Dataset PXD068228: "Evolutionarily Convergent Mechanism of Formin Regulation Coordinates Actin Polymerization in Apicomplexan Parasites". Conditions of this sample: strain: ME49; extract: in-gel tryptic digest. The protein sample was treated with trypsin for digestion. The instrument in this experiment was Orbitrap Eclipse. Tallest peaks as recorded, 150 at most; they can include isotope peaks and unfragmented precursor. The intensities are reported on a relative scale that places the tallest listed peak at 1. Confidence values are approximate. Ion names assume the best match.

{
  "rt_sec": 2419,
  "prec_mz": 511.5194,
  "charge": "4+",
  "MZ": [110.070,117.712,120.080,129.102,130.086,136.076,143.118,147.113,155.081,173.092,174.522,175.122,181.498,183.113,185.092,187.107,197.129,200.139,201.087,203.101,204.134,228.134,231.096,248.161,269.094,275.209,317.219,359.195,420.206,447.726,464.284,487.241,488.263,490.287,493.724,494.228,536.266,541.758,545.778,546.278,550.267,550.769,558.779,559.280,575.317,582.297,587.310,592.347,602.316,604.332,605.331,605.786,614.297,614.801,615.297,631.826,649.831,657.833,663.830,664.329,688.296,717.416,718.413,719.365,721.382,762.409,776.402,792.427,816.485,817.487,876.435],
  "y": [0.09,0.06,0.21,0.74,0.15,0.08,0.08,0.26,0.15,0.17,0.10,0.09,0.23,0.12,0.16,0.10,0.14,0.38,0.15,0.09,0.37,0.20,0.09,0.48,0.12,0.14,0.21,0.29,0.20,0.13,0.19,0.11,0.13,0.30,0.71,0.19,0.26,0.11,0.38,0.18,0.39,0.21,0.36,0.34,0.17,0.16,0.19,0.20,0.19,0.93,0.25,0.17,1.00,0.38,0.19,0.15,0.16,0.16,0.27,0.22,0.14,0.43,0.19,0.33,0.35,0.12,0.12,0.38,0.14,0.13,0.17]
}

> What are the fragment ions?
{"147.113": "y1 +K", "248.161": "y2 +T", "490.287": "y4 +LE", "604.332": "y5 +N", "717.416": "y6 +L", "816.485": "y7 +V", "200.139": "b2 +AK", "420.206": "b9²⁺", "493.724": "b10²⁺ +M(ox)", "550.267": "b11²⁺ +I", "614.297": "b12²⁺ +Q", "663.830": "b13²⁺ +V", "129.102": "y1-H2O", "130.086": "y1-NH3", "359.195": "y3-H2O", "587.310": "y5-NH3", "183.113": "b2-NH3", "541.758": "b11-NH3²⁺", "605.786": "b12-NH3²⁺", "228.134": "int QV", "231.096": "int TE", "110.070": "imm H", "494.228": "b10²⁺ iso1", "550.769": "b11²⁺ iso1", "605.331": "y5 iso1", "614.801": "b12²⁺ iso1", "615.297": "b12²⁺ iso2", "664.329": "b13²⁺ iso1", "718.413": "y6 iso1", "817.487": "y7 iso1"}

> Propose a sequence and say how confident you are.
1. AKTEGSAGHM(ox)IQVLNLETK | firm

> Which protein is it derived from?
Clathrin heavy chain (TGME49_290950, S8G8J0), residues 95 to 113.

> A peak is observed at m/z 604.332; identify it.
For m/z 604.332, the assignment is y5: the last 5 residues (NLETK), charge 1+.

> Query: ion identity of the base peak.
The signal at m/z 614.297 corresponds to b12²⁺, namely the first 12 residues (AKTEGSAGHMIQ), charge 2+.